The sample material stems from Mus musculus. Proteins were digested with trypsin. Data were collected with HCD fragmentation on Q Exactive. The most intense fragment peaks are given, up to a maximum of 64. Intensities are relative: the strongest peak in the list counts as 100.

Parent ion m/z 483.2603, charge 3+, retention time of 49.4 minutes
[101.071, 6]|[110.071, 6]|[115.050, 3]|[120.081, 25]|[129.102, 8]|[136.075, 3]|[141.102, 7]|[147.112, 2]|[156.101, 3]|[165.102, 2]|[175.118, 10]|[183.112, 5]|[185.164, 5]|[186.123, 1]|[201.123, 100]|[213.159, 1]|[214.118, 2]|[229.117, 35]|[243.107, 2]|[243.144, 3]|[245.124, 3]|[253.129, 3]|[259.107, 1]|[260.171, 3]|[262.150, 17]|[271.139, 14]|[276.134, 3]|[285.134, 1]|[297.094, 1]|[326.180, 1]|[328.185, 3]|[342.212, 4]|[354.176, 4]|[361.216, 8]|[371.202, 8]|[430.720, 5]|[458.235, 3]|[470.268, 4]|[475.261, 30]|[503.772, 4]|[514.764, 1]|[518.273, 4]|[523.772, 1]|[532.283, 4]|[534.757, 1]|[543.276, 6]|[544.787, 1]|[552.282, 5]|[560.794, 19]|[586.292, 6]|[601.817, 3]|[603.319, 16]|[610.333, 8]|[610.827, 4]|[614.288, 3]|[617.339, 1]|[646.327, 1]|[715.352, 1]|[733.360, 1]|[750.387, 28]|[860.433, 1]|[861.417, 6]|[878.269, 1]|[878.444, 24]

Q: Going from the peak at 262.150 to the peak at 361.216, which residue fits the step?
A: The step is 99.066; valine (V) has residue mass 99.068 and matches it.

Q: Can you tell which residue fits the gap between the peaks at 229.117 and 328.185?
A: Subtraction gives 99.068, which matches the residue mass of valine (V) (99.068).

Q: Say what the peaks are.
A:
175.118	y_1 +R
262.150	y_2 +S
361.216	y_3 +V
475.261	y_4 +N
603.319	y_5 +Q
750.387	y_6 +F
878.444	y_7 +Q
560.794	y_8^2 +K[GG]
610.333	y_9^2 +V
229.117	b_2 +DL
328.185	b_3 +V
245.124	y_2-17
458.235	y_4-17
586.292	y_5-17
733.360	y_6-17
860.433	y_7-18
861.417	y_7-17
430.720	y_7-18^2
552.282	y_8-17^2
601.817	y_9-17^2
201.123	a_2
185.164	internal-LV-28
186.123	internal-NV-28
213.159	internal-LV
214.118	internal-NV
243.107	internal-QN
276.134	internal-QF
342.212	internal-VK[GG]
371.202	internal-K[GG]Q
470.268	internal-VK[GG]Q
518.273	internal-K[GG]QF
617.339	internal-VK[GG]QF
646.327	internal-K[GG]QFQ
101.071	imm Q
120.081	imm F

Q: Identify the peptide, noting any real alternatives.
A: DLVK[GG]QFQNVSR - 99%

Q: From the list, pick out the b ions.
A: b2 and b3.

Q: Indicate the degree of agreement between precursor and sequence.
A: The expected m/z is 483.2599, making the error +0.8 ppm.

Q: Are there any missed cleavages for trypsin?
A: No missed cleavages.